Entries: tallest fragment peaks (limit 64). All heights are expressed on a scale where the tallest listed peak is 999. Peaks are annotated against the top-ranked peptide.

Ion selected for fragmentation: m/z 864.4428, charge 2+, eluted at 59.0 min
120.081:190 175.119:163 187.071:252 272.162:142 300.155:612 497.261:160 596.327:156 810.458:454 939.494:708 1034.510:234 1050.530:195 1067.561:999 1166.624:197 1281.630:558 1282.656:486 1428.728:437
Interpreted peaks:
* 175.119 = y1+
* 497.261 = y4+
* 596.327 = y5+
* 810.458 = y7+
* 939.494 = y8+
* 1067.561 = y9+
* 1166.624 = y10+
* 1428.728 = y12+
* 187.071 = b2+
* 300.155 = b3+
* 1050.530 = y9-NH3+
* 272.162 = a3+
* 120.081 = imm. F
Best hit: DAIFDVQETLVNHAR (high)
Mods: none | Calculated mass: 1726.8638 Da | Cleavages seen: 9 of 14 | Protein's organism: Brucella abortus | Neutral mass: 1726.871 Da

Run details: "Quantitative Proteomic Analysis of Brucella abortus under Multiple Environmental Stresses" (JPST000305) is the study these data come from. Sample from Brucella abortus. The digesting enzyme was trypsin. The mass spectrometer was Q Exactive.